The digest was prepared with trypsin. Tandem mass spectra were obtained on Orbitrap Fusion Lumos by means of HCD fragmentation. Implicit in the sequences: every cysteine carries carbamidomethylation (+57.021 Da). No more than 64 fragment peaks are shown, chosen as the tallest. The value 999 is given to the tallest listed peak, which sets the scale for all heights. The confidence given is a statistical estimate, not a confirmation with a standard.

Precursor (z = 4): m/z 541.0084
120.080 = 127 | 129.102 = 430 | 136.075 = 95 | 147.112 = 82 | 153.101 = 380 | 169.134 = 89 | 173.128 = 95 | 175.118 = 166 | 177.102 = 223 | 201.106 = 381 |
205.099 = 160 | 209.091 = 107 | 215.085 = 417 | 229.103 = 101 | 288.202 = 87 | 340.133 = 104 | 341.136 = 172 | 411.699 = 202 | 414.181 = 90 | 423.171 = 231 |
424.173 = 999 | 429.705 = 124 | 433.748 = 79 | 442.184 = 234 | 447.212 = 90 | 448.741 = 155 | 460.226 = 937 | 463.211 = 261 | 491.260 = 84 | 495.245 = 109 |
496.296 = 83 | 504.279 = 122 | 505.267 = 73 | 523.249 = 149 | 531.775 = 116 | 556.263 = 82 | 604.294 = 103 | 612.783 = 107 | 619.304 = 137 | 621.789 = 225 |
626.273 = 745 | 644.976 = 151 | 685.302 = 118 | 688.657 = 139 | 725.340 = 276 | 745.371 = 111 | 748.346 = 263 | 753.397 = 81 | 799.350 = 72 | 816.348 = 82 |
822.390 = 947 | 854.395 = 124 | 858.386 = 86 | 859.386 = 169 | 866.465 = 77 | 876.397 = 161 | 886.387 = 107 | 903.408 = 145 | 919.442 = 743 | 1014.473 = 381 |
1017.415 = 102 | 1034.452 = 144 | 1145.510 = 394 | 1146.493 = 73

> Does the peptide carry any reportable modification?
No, none to report.

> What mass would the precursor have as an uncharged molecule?
Evaluating 4 × (m/z − 1.00728) gives 2160.004 Da.

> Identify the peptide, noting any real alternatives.
PMGQMRPDNSKPPVYGACR
Confidence: firm
Lower-ranked matches: nothing close

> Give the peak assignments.
175.118  y1 +R
463.211  y4 +GAC
626.273  y5 +Y
725.340  y6 +V
822.390  y7 +P
411.699  y7++
919.442  y8 +P
460.226  y8++
644.976  y17+++
688.657  y18+++ +M
229.103  b2 +PM
414.181  b4 +GQ
621.789  b11++
447.212  b12+++ +P
612.783  b11-H2O++
201.106  a2
136.075  imm(Y)

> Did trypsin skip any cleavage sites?
No.

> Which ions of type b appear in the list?
b2, b4, b11 and b12.

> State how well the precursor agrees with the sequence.
The m/z should be 541.0079 in theory, so the error is +0.8 ppm.